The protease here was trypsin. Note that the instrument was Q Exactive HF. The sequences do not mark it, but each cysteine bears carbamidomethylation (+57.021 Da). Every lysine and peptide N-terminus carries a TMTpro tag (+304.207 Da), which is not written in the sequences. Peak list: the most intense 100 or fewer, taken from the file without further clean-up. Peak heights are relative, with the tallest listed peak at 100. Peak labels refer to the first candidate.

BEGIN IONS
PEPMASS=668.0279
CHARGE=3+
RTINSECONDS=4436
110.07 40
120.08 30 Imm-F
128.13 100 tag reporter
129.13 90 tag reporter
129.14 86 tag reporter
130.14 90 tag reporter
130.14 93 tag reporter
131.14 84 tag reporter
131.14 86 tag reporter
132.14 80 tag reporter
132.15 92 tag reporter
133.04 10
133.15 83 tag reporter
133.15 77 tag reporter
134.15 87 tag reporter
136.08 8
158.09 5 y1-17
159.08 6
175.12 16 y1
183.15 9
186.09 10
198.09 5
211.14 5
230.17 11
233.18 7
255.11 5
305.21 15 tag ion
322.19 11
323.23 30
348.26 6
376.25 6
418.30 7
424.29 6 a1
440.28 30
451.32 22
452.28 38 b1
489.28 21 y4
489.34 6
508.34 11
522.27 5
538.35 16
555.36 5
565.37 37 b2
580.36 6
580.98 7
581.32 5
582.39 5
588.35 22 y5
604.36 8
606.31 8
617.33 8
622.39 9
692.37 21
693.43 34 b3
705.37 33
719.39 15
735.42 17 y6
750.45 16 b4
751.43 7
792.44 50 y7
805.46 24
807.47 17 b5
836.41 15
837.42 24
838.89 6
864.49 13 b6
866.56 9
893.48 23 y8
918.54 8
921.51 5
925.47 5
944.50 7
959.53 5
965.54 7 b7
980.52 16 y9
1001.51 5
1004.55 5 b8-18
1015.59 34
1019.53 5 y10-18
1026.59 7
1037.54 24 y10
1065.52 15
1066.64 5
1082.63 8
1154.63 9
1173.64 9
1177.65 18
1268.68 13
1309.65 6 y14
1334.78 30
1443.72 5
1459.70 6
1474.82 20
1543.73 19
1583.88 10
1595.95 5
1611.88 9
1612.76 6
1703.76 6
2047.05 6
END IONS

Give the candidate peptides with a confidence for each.
FLQGGGTGSTGFVSNLR - confident